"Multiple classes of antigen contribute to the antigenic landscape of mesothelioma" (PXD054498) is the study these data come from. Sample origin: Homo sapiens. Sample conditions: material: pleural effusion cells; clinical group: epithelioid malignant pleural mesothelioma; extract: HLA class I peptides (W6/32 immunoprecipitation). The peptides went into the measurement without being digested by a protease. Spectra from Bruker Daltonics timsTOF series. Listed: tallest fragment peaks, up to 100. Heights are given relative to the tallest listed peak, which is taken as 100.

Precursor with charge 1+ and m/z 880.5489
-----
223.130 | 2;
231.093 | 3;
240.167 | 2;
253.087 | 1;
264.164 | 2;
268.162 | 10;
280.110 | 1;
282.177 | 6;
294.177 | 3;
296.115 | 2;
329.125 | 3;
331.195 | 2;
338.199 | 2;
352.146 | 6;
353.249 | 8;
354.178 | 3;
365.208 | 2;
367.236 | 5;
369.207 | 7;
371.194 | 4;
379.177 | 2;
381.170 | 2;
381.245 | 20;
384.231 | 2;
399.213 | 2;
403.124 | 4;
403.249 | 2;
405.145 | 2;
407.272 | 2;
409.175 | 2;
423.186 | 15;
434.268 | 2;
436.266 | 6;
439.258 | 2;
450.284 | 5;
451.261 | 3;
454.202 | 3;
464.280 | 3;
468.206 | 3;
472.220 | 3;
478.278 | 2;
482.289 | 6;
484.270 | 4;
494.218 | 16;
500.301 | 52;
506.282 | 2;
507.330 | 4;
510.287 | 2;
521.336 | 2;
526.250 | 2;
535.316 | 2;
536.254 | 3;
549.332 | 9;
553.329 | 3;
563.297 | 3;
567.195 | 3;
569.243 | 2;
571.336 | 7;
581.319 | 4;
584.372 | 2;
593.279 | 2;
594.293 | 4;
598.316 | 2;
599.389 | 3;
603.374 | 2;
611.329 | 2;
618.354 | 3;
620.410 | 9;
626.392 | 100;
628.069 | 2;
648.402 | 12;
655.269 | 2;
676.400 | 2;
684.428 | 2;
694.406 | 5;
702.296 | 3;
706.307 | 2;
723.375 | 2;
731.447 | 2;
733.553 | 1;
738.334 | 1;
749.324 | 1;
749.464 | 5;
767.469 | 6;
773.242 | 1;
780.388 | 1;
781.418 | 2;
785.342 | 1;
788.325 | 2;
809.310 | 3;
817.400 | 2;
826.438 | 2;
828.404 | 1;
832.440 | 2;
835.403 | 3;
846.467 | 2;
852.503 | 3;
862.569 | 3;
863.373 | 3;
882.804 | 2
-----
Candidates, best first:
* LPAVPAVTL [very high, 98%]
PTMs: none; Formula: C42H73N9O11; Backbone bonds with an ion: 6 of 8; Measured neutral mass: 879.542 Da
What each peak is:
int PAV 268.16
b3 282.18
a4 353.25
int PAVP 365.21
int PAVT 369.21
b4 381.25
y4 403.25
y5-H2O 482.29
y5 500.30
a6 521.34
int PAVPAV 535.32
b6 549.33
a7 620.41
b7 648.40
b8-H2O 731.45
y8 767.47